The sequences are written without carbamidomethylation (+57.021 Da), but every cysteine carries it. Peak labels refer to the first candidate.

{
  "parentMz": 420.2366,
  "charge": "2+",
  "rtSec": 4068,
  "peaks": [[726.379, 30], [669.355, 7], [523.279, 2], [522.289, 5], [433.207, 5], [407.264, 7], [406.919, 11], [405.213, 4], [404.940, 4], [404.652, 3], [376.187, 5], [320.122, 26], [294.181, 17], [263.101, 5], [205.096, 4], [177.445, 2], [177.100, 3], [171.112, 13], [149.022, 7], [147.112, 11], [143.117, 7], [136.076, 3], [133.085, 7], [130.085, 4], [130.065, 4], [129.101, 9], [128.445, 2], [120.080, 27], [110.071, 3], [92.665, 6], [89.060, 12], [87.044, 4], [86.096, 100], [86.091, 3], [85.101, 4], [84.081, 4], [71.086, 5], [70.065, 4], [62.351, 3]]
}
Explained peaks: 84.081 = imm. K-17, 86.096 = imm. L/I, 120.080 = imm. F, 129.101 = y1-18, 130.085 = y1-17, 143.117 = a2, 147.112 = y1, 171.112 = b2, 177.100 = GF-28 internal, 205.096 = GF internal, 263.101 = FD internal, 294.181 = y2, 320.122 = GFD internal, 376.187 = FDL internal, 405.213 = a4, 407.264 = y3, 433.207 = b4, 522.289 = y4, 669.355 = y5, 726.379 = y6
Rank 1: LGFDLFK, 0.99
Calculated monoisotopic mass: 838.4589 Da | Share of listed intensity explained: 76% | Cleavages seen: 6 of 6 | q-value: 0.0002 | Protein: Serpin B13 (SERPINB13, Q9UIV8) | Residues: 11-17 | Organism: Homo sapiens | Precursor neutral mass: 838.459 Da | Residues the ladder does not order: none

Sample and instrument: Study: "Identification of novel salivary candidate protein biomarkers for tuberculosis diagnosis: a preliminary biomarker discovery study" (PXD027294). This sample is of Homo sapiens origin. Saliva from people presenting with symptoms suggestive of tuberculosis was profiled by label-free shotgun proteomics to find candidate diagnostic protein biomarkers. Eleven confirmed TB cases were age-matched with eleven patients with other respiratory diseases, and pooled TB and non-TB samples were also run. Conditions of this sample: material: saliva. Enzyme used for proteolysis: trypsin. The fragmentation method was HCD, and the measurements were made on Q Exactive.